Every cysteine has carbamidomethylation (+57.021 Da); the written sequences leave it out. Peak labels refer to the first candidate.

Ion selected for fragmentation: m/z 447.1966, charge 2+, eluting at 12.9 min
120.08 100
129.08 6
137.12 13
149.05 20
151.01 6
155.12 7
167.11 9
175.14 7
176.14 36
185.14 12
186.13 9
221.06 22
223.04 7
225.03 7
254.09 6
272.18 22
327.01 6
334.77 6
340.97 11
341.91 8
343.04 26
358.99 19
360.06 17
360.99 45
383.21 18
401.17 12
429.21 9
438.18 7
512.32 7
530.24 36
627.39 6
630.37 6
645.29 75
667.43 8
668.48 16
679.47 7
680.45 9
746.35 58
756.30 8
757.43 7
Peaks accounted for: 185.14 [y(1) +R(+10)], 272.18 [y(2) +S], 401.17 [y(3) +E], 530.24 [y(4) +E], 645.29 [y(5) +D], 746.35 [y(6) +T], 167.11 [y(1)-H2O], 254.09 [y(2)-H2O], 383.21 [y(3)-H2O], 512.32 [y(4)-H2O], 627.39 [y(5)-H2O], 221.06 [a(2)], 438.18 [precursor-H2O²⁺]
Proposed peptide: FTDEESR(+10), high, 99%
Modifications: a heavy SILAC label on R7 | Elemental formula: C30[13C]6H54N6[15N]4O16 | Theoretical neutral mass: 892.3802 Da | Mass error: -1.7 ppm | Intensity explained: 41% | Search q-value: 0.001 | From protein: Bcl-2-associated transcription factor 1 (BCLAF1, Q9NYF8) | Order not shown by the fragments: none

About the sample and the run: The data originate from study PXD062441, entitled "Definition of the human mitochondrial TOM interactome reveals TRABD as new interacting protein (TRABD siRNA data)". The sample analysed here came from Homo sapiens. Recorded for this sample: strain: HEK293 Flp-In T-REx; material: whole cell lysate; medium: SILAC DMEM high glucose with 10% dialyzed FBS; time: 72 h after siRNA transfection; silac mix: TRABD siRNA versus non-targeting siRNA. The digest was prepared with trypsin. For these measurements the instrument was Orbitrap Ascend and fragmentation was done by HCD. Fragment m/z values are accurate only to about 0.5.